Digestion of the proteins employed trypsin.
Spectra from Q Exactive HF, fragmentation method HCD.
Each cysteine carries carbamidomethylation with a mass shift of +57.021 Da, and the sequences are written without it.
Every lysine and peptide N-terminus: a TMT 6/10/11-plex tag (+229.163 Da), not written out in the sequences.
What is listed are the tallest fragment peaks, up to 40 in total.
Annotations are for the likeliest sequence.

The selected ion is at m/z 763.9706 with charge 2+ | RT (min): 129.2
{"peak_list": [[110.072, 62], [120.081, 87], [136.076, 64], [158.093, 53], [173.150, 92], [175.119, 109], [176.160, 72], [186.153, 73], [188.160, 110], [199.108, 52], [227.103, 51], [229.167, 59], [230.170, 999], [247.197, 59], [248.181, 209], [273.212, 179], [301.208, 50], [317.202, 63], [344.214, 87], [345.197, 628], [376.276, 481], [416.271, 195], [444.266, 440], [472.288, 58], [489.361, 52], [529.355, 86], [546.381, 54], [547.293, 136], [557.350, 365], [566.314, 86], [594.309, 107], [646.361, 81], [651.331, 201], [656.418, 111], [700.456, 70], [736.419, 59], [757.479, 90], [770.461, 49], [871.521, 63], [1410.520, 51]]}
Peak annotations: y1 +K at 376.276 | y2 +I at 489.361 | y3 +G at 546.381 | y5 +PG at 700.456 | y6 +G at 757.479 | y7 +N at 871.521 | b1 +D at 345.197 | b2 +V at 444.266 | b3 +L at 557.350 | b4 +V at 656.418 | b5 +N at 770.461 | a1 at 317.202 | a2 at 416.271 | a3 at 529.355 | tag ion at 230.170
Peptide call: DVLVNGPGGIK
Assignment confidence: confident
Formula: C63[13C]8H121N15[15N]2O19
Error: +2.1 ppm
Observed mass: 1525.927 Da
Order taken from the database: P7-G8